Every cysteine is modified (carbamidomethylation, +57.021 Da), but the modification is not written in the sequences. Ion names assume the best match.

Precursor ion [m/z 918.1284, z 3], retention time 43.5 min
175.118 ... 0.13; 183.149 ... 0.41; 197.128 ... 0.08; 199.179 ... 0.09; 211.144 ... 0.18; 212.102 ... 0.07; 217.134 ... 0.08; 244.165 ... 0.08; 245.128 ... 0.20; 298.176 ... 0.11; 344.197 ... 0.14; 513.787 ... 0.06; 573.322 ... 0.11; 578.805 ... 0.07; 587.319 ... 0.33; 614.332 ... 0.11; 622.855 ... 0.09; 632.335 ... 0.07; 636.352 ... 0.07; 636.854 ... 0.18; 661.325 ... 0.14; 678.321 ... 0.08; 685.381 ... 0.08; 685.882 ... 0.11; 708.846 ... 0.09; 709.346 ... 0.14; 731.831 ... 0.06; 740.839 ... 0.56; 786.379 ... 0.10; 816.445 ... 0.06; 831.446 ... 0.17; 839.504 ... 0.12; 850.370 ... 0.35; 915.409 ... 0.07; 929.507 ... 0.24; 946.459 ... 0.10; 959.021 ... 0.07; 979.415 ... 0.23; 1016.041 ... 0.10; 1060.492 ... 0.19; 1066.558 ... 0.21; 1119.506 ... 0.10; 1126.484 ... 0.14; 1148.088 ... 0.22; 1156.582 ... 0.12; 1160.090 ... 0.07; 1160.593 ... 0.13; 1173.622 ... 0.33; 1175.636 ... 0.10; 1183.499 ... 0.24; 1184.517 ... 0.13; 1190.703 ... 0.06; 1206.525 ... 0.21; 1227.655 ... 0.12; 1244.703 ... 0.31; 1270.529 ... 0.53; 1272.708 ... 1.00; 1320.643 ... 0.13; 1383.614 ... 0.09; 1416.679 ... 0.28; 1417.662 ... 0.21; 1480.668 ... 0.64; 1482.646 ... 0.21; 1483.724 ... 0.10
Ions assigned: y1 = 175.118; y6 = 661.325; y8 = 831.446; y9 = 946.459; y10 = 1060.492; y12 = 1320.643; y13 = 1483.724; b10 = 1156.582; a2 = 199.179
Interpretation: LLQSQTNLEELYFINDGISQEAAR
Confidence: 0.90
Not ruled out: none
Formula: C120H190N32O42
Matched intensity: 10%
Backbone bonds with an ion: 8 of 23
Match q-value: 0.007
Stretches of unproven order: L1-E10, F13-I14, G17-I18, S19-A23

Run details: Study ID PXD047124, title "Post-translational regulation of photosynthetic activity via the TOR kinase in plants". Organism of origin: Nicotiana benthamiana. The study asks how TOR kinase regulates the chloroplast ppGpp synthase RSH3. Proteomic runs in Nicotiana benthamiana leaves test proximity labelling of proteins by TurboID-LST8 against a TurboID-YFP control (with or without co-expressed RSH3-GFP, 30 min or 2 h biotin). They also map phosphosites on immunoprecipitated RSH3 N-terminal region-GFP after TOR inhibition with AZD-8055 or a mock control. The sample: material: leaf. Proteolytic enzyme: trypsin. Setup: Q Exactive, HCD.